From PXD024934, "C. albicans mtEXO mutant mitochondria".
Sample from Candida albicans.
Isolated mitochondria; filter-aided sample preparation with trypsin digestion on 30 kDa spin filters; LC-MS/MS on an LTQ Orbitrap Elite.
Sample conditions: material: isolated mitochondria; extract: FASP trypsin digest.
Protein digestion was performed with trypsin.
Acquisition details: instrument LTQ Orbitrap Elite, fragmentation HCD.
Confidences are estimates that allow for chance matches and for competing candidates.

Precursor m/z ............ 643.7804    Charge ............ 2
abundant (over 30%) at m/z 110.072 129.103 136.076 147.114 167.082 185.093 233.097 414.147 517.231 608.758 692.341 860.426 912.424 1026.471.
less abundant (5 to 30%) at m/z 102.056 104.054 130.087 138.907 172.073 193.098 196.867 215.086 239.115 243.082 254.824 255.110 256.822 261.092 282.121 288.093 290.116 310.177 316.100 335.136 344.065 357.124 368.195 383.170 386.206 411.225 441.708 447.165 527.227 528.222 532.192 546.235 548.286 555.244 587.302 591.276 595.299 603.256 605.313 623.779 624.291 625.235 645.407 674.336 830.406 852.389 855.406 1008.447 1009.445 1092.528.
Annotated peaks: 233.097 a2, 692.341 y6, 136.076 imm Y, 147.114 y1, 912.424 y8, 129.103 y1-H2O, 414.147 b4-H2O, 1026.471 y9, 110.072 imm H, 310.177 y2, 357.124 b3-H2O, 411.225 y3, 130.087 y1-NH3, 605.313 y5, 102.056 a1, 243.082 b2-H2O, 104.054 imm M, 261.092 b2, 1009.445 y9-NH3, 172.073 internal-NG, 587.302 y5-H2O, 855.406 y7, 674.336 y6-H2O, 239.115 internal-HT, 282.121 internal-SGH, 548.286 y4, 335.136 internal-NGY, 383.170 internal-SGHT
Leading candidate: EMNGYSGHTYK (99%)
Monoisotopic mass: 1285.5397 Da
Precursor error: +5.1 ppm
Matched intensity: 49%
Bonds covered: 9 of 10
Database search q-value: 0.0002
Taxon: Candida albicans
Observed mass: 1285.546 Da
Order not shown by the fragments: E1-M2